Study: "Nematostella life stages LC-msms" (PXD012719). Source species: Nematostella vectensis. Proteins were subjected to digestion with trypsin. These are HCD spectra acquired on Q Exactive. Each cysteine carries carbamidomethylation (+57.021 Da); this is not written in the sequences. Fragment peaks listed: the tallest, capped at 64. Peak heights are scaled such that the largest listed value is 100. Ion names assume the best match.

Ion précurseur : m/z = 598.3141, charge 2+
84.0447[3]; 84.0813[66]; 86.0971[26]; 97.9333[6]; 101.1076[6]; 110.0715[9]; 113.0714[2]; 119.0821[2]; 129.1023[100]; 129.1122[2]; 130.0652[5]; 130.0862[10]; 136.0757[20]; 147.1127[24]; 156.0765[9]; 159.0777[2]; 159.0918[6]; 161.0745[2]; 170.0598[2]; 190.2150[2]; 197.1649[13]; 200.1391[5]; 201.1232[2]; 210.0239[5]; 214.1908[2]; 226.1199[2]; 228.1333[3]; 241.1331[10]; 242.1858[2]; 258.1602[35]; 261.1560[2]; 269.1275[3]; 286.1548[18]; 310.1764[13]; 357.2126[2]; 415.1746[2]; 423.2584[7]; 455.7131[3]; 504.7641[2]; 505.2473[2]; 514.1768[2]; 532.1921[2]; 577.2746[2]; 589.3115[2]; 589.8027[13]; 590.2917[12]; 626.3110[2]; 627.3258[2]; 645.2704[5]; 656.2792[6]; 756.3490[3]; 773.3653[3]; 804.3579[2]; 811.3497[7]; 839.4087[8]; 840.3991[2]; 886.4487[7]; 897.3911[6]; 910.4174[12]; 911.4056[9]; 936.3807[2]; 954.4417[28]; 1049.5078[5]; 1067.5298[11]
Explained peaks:
* 147.1127 = y1 +K
* 310.1764 = y2 +Y
* 423.2584 = y3 +L
* 839.4087 = y7
* 954.4417 = y8 +D
* 1067.5298 = y9 +I
* 242.1858 = b2 +KI
* 357.2126 = b3 +D
* 773.3653 = b7
* 886.4487 = b8 +L
* 1049.5078 = b9 +Y
* 129.1023 = y1-H2O
* 130.0862 = y1-NH3
* 626.3110 = b6-H2O
* 756.3490 = b7-NH3
* 101.1076 = a1
* 214.1908 = a2
* 589.3115 = p-H2O^2+
* 589.8027 = p-NH3^2+
* 84.0447 = Imm-E-H2O
* 84.0813 = Imm-K-NH3
* 86.0971 = Imm-L/I
* 136.0757 = Imm-Y
First choice: KIDEASELYK
P(correct): 0.99
Alternatives: none found
Molecular formula: C53H86N12O19
Theoretical neutral mass: 1194.6132 Da
Error: +0.4 ppm
Bonds covered: 6 of 9
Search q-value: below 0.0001
Taxon: Nematostella vectensis
Stretches of unproven order: E4-E7